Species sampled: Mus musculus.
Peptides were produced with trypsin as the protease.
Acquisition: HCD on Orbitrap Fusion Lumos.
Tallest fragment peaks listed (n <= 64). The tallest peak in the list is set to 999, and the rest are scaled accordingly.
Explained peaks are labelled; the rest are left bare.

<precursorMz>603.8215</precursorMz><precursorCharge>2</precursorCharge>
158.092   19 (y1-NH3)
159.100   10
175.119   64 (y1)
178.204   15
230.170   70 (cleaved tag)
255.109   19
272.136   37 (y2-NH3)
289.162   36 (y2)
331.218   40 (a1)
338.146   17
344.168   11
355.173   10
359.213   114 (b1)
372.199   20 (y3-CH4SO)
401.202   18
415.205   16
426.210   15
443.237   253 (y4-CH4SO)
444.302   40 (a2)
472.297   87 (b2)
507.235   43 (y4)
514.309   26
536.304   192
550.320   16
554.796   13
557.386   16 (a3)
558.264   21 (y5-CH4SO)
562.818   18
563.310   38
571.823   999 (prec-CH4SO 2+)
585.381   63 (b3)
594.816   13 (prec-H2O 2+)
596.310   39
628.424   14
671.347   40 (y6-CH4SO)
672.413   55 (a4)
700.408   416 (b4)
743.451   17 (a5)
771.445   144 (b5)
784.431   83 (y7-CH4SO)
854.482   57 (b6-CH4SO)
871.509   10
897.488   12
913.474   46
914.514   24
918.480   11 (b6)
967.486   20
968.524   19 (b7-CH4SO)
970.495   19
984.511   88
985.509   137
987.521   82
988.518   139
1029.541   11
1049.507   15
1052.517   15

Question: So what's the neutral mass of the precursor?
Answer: By the relation M = (m/z − 1.00728) × 2, M is 1205.628 Da.

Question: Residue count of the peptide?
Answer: Residues: 8.

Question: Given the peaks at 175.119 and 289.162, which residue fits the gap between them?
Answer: For a gap of 114.043, the match is asparagine (N), with residue mass 114.043.

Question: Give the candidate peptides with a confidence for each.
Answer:
* [TMT6plex]-EILDAM[Oxidation]NR 0.99

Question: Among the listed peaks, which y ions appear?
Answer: y1, y2 and y4.

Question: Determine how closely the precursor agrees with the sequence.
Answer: By calculation the m/z is 603.8211, which means an error of +0.6 ppm.